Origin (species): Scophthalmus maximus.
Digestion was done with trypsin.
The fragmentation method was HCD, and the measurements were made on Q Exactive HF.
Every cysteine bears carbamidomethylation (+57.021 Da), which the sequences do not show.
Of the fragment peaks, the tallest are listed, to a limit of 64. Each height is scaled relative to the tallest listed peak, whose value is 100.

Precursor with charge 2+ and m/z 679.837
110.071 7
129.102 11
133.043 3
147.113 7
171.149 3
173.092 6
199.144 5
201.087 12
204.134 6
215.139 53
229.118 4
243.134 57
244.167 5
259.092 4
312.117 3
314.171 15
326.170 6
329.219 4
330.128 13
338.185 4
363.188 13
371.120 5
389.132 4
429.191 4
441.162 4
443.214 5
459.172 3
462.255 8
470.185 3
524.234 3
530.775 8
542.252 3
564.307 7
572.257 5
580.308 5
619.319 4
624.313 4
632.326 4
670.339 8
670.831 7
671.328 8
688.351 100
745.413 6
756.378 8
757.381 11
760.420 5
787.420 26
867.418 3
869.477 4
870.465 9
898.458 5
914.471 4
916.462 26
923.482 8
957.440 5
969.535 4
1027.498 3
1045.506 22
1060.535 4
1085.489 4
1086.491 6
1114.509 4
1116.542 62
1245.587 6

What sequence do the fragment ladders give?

The precursor m/z of 679.837 at charge 2+ translates to a neutral mass of 1357.659 Da.

The y series goes from the C-terminus, and its starting value is water plus a proton (19.018):
y1 147.113: +128.095 = K
y3 363.188: +216.075 = a gap that fits D + T, or E + S (order open)
y4 462.255: +99.067 = V
y6 688.351: +226.096 = a gap that fits E + P (order open)
y7 787.420: +99.069 = V
y8 916.462: +129.042 = E
y9 1045.506: +129.044 = E
y10 1116.542: +71.036 = A
y11 1245.587: +129.045 = E
Final y -> MH+: 113.08 = L/I

b ladder (N-terminus first), start = proton (1.007):
b2 243.134: +242.127 = a gap that fits E + L/I, or K + N (order open)
b3 314.171: +71.037 = A
b4 443.214: +129.043 = E
b5 572.257: +129.043 = E
b6 671.328: +99.071 = V

Result: LEAEEV<226.096>V<216.075>K, incomplete where a mass is shown. I and L are not distinguished.

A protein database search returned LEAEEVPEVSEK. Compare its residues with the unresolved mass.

226.096 = PE (calculated 226.095)
216.075 = SE (calculated 216.075)
Total: 1357.661 Da calculated, 1357.659 Da from the precursor.

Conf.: 0.99
Labelled peaks: y1-18 at 129.102, y1 at 147.113, internal EA-28 at 173.092, internal EA at 201.087, a2 at 215.139, internal EV at 229.118, b2 at 243.134, internal EE at 259.092, internal EAE-18 at 312.117, b3 at 314.171, internal EVP at 326.170, internal EAE at 330.128, y3 at 363.188, b4 at 443.214, internal EAEE at 459.172, y4 at 462.255, b5 at 572.257, y6-18 at 670.339, parent-18(2+) at 670.831, b6 at 671.328, y6 at 688.351, y7 at 787.420, y8-18 at 898.458, y8 at 916.462, y9-18 at 1027.498, y9 at 1045.506, y10 at 1116.542, y11 at 1245.587